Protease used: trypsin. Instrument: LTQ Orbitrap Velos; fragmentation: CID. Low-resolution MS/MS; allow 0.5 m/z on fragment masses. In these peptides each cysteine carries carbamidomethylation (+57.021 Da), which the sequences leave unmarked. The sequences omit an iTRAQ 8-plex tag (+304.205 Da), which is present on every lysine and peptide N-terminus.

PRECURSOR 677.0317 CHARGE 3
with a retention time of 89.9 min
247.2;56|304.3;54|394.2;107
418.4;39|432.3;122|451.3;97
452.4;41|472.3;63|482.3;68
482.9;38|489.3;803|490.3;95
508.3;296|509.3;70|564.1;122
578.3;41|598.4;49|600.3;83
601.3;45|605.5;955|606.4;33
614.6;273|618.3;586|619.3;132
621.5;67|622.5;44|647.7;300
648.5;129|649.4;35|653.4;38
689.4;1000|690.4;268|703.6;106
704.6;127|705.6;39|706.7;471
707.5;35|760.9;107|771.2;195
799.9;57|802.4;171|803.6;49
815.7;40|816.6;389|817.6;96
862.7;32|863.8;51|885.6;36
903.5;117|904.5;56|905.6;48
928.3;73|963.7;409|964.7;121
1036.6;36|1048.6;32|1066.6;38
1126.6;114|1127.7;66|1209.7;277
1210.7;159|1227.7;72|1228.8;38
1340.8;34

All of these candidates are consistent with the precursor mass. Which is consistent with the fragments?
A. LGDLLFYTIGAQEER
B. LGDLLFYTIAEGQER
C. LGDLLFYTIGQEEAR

Pick B, LGDLLFYTIAEGQER. The b and y ion matches total 13 for A, 16 for B and 12 for C.

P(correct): 99%
Fragment assignments:
mz,ion
304.3,y2
418.4,b1
432.3,y3
472.3,y4-17
489.3,y4
490.3,y4 iso1
564.1,b7^2
598.4,y10-18^2
600.3,y5-18
605.5,b8-18^2
614.6,b8^2
618.3,y5
619.3,y5 iso1
689.4,y6
690.4,y6 iso1
703.6,b4
706.7,b10^2
771.2,b11^2
802.4,y7
803.6,y7 iso1
816.6,b5
817.6,b5 iso1
903.5,y8
904.5,y8 iso1
963.7,b6
964.7,b6 iso1
1048.6,y9-18
1066.6,y9
1126.6,b7
1127.7,b7 iso1
1209.7,b8-18
1210.7,b8-18 iso1
1227.7,b8
1228.8,b8 iso1
1340.8,b9